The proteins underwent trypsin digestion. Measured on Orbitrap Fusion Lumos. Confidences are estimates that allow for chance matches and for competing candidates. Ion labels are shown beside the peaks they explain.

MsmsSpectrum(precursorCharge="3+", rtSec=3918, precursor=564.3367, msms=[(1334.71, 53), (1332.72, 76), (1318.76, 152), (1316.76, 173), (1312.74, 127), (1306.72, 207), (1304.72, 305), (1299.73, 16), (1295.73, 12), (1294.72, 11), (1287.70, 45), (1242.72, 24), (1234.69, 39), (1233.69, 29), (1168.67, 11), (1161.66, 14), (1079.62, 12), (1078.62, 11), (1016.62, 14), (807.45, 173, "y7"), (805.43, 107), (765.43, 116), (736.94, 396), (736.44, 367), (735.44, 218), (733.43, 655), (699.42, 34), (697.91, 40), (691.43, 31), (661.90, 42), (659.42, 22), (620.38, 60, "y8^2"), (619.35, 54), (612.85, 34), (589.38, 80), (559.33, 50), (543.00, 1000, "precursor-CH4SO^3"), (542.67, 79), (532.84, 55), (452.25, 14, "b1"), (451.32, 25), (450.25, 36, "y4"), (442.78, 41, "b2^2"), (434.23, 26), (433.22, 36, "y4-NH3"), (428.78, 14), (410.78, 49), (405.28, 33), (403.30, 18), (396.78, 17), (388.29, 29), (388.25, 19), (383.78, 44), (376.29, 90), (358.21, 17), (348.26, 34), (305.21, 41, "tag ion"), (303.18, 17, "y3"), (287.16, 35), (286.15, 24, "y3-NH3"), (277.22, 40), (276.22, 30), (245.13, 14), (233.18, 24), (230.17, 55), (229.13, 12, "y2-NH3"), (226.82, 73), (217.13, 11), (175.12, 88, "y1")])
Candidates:
- (+304.21)-M(+15.99)K(+304.21)PFIFGAR: 90%
PTMs: a TMTpro tag on the N-terminus, oxidation on M1 and a TMTpro tag on K2 | Mass error: -0.2 ppm | Bond coverage: 5 of 8 | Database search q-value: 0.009 | Precursor neutral mass: 1689.988 Da | Residues the ladder does not order: P3-I5, G7-A8